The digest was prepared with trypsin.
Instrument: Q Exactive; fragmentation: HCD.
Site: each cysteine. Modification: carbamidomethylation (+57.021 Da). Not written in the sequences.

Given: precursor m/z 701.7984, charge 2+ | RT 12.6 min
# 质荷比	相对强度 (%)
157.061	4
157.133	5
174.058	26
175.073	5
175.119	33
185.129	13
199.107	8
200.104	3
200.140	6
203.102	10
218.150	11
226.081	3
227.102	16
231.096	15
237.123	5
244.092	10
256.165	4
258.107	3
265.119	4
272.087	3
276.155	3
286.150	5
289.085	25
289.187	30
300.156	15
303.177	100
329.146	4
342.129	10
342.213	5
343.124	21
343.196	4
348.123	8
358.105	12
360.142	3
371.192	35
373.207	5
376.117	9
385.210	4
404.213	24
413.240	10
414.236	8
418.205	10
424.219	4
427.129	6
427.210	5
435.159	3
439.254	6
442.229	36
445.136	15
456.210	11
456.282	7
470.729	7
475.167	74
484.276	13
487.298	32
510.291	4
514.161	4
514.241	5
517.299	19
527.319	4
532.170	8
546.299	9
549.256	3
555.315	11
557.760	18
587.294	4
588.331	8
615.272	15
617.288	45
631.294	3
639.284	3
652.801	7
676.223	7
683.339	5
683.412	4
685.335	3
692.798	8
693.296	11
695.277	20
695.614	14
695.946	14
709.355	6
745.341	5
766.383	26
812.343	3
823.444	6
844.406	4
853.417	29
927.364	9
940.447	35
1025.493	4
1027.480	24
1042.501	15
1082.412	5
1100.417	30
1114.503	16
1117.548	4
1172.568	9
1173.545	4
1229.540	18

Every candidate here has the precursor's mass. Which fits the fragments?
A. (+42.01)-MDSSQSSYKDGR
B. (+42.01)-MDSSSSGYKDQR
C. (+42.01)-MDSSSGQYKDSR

B - (+42.01)-MDSSSSGYKDQR. Matched b and y ions by option: 12 for A, 20 for B and 14 for C.

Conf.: 99%
Fragment ions:
- y2, 303.177
- y8, 940.447
- y1, 175.119
- b10, 1100.417
- y7, 853.417
- y6, 766.383
- b1, 174.058
- b2, 289.085
- y9, 1027.480
- y11, 1229.540
- y10(2+), 557.760
- y10, 1114.503
- y11(2+), 615.272
- b4-H2O, 445.136
- b3-H2O, 358.105
- precursor-H2O(2+) M+1, 693.296
- internal DQ, 244.092
- y3, 418.205
- b3, 376.117
- y4, 546.299
- b5-H2O, 532.170
- a3, 348.123
- precursor-H2O(2+), 692.798
- b7-H2O, 676.223
- y8(2+), 470.729
- y5, 709.355
- y9(2+), 514.241
- internal SS, 175.073
- b10-H2O, 1082.412
- y2-NH3, 286.150
- y7(2+), 427.210
- internal SS-H2O, 157.061